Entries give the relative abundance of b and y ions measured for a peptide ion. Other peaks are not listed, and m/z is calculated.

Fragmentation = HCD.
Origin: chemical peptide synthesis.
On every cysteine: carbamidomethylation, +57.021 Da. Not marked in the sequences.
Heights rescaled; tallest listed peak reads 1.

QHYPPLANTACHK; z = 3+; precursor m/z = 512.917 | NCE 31
147.1128:0.56 "y1";258.1234:0.04 "y4++";263.6241:0.19 "b4++";266.1248:0.26 "b2";284.1717:0.29 "y2";
308.6472:0.16 "y5++";312.1505:0.31 "b5++";365.6687:0.19 "y6++";401.1872:0.21 "y7++";429.1881:0.66 "b3";
444.2024:0.37 "y3";461.2325:0.04 "b8++";506.2556:0.17 "y9++";515.2395:0.64 "y4";526.2408:0.59 "b4";
554.7820:0.94 "y10++";616.2872:0.70 "y5";623.2936:0.04 "b5";636.3137:0.16 "y11++";730.3301:1.00 "y6";
736.3777:0.26 "b6";801.3672:0.91 "y7";807.4148:0.16 "b7";914.4512:0.14 "y8";1011.5040:0.20 "y9"

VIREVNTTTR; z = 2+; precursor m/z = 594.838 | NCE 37
175.1190:1.00 "y1";213.1598:0.29 "b2";276.1666:0.13 "y2";356.2110:0.04 "b6++";369.2609:0.29 "b3";
377.2143:0.11 "y3";406.7349:0.05 "b7++";478.2620:0.15 "y4";488.7621:0.30 "y8++";498.3035:0.15 "b4";
545.3042:0.14 "y9++";592.3049:0.46 "y5";597.3719:0.18 "b5";691.3734:0.50 "y6";711.4148:0.37 "b6";
812.4625:0.24 "b7";820.4159:0.92 "y7";913.5101:0.20 "b8";976.5170:0.03 "y8";1014.5579:0.16 "b9"

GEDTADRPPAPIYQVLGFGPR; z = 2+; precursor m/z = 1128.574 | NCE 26
175.1190:0.01 "y1";329.1932:0.02 "y3";533.2831:0.01 "y5";646.3671:0.02 "y6";745.3111:0.19 "b7";
745.4355:0.01 "y7";756.4221:0.07 "y14++";834.4727:1.00 "y15++";891.9861:0.01 "y16++";927.5047:0.03 "y17++";
978.0285:0.81 "y18++";1010.4537:0.02 "b10";1035.5420:0.27 "y19++";1036.5575:0.02 "y9";1100.0632:0.02 "y20++";
1246.6942:0.03 "y11";1414.7842:0.02 "y13";1511.8369:0.17 "y14";1610.7809:0.02 "b15";1723.8650:0.02 "b16";
1927.9548:0.02 "b18"

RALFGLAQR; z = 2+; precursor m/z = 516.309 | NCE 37
175.1190:1.00 "y1";228.1455:0.06 "b2";273.1634:0.02 "b5++";303.1775:0.07 "y2";329.7054:0.02 "b6++";
341.2296:0.07 "b3";365.2239:0.03 "b7++";374.2146:0.09 "y3";429.2532:0.02 "b8++";487.2987:0.09 "y4";
488.2980:0.11 "b4";544.3202:0.36 "y5";545.3195:0.58 "b5";658.4035:0.64 "b6";691.3886:0.43 "y6";
729.4406:0.55 "b7";804.4727:0.44 "y7";857.4992:0.26 "b8";875.5098:0.70 "y8"

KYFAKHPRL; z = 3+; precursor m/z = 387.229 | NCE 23
193.1315:0.02 "y3++";261.6610:0.33 "y4++";292.1656:0.02 "b2";325.7085:0.04 "y5++";361.2270:0.11 "y6++";
385.2558:0.96 "y3";388.2161:0.10 "b6++";434.7612:0.34 "y7++";510.2711:0.08 "b4";516.2929:1.00 "y8++";
522.3147:0.32 "y4";638.3661:0.11 "b5";650.4097:0.05 "y5";721.4468:0.11 "y6"

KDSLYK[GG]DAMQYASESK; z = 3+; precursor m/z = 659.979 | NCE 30
147.1128:0.14 "y1";234.1448:0.34 "y2";244.1292:0.19 "b2";363.1874:0.08 "y3";444.2453:0.15 "b4";
450.2195:0.34 "y4";482.7404:0.09 "b7++";518.2589:0.08 "b8++";521.2566:0.52 "y5";583.7792:0.08 "b9++";
607.3086:0.26 "b5";647.8085:0.09 "b10++";684.3199:1.00 "y6";686.3141:0.10 "y11++";767.8458:0.13 "y12++";
812.3785:0.52 "y7";849.4465:0.16 "b6";867.9038:0.06 "y14++";925.4173:0.04 "y15++";943.4189:0.44 "y8";
964.4734:0.09 "b7";1014.4561:0.19 "y9";1035.5105:0.21 "b8";1129.4830:0.21 "y10";1166.5510:0.12 "b9"

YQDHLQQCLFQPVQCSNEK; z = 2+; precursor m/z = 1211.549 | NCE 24
390.1983:0.04 "y3";477.2303:0.10 "y4";544.2150:0.10 "b4";637.2610:0.18 "y5";657.2991:0.21 "b5";
765.3196:0.22 "y6";785.3577:0.18 "b6";864.3880:0.03 "y7";913.4163:0.14 "b7";961.4407:1.00 "y8";
1008.4749:0.19 "y16++";1065.9884:0.13 "y17++";1073.4469:0.09 "b8";1073.9753:0.02 "b17++";1089.4994:0.22 "y9";
1130.0177:0.04 "y18++";1138.4966:0.11 "b18++";1186.5310:0.20 "b9";1236.5677:0.16 "y10";1333.5994:0.31 "b10";
1349.6519:0.08 "y11";1461.6580:0.64 "b11";1509.6825:0.12 "y12";1558.7107:0.02 "b12";1637.7411:0.09 "y13";
1657.7792:0.13 "b13";1765.7996:0.08 "y14";1785.8378:0.08 "b14";1878.8837:0.03 "y15";1945.8684:0.02 "b15"

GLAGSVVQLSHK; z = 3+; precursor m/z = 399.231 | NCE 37
147.1128:0.21 "y1";171.1128:0.77 "b2";242.1499:0.13 "b3";284.1717:1.00 "y2";299.1714:0.01 "b4";
306.6768:0.02 "y5++";356.2110:0.09 "y6++";371.2037:0.90 "y3";405.7452:0.04 "y7++";484.2878:0.60 "y4";
612.3464:0.46 "y5";711.4148:0.85 "y6";810.4832:0.10 "y7";897.5153:0.05 "y8";954.5367:0.03 "y9"

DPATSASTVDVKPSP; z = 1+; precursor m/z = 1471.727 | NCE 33
213.0870:0.19 "b2";284.1241:0.41 "b3";300.1554:0.71 "y3";385.1718:0.58 "b4";472.2038:0.20 "b5";
527.3188:0.37 "y5";543.2409:1.00 "b6";630.2729:0.50 "b7";731.3206:0.33 "b8";830.3890:0.57 "b9";
929.4938:0.22 "y9";945.4160:0.80 "b10";1044.4844:0.52 "b11";1356.7006:0.45 "y14"